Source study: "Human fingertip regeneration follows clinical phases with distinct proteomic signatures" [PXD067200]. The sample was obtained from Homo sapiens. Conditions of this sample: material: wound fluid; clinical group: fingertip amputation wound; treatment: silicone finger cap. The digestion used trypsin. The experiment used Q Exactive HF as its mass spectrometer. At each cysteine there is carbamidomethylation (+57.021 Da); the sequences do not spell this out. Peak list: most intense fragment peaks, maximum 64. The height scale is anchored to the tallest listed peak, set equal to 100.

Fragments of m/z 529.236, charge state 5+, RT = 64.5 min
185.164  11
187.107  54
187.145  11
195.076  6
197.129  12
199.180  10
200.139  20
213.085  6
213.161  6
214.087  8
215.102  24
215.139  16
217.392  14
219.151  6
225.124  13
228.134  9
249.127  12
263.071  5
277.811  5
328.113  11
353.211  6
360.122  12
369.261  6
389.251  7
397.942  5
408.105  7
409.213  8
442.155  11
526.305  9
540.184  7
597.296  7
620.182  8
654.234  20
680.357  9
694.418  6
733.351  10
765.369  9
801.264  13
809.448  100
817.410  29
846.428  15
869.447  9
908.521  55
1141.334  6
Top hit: NPDDPDM[+15.9949]VDVFM[+15.9949]DHLDIDHNKK
Posterior probability: 0.90
Mods: oxidation on M7 and oxidation on M12
Calculated mass: 2641.1425 Da
Explained intensity: 12%
Bond coverage: 6 of 21
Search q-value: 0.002
From protein: Filaggrin (FLG, P20930)
Protein's organism: Homo sapiens
Residues whose order the peaks leave open: N1-D4, P5-D6, V8-L15, D16-D18, N20-K22
Peak identities:
185.164  11 <?>
187.107  54 <?>
187.145  11 <?>
195.076  6 <b2-NH3>
197.129  12 <?>
199.180  10 <?>
200.139  20 <?>
213.085  6 <?>
213.161  6 <?>
214.087  8 <?>
215.102  24 <?>
215.139  16 <?>
217.392  14 <?>
219.151  6 <?>
225.124  13 <?>
228.134  9 <?>
249.127  12 <?>
263.071  5 <?>
277.811  5 <?>
328.113  11 <?>
353.211  6 <?>
360.122  12 <?>
369.261  6 <?>
389.251  7 <y3>
397.942  5 <?>
408.105  7 <?>
409.213  8 <?>
442.155  11 <b4>
526.305  9 <y4>
540.184  7 <?>
597.296  7 <?>
620.182  8 <?>
654.234  20 <b6>
680.357  9 <?>
694.418  6 <?>
733.351  10 <?>
765.369  9 <?>
801.264  13 <b7>
809.448  100 <?>
817.410  29 <?>
846.428  15 <?>
869.447  9 <y7>
908.521  55 <?>
1141.334  6 <?>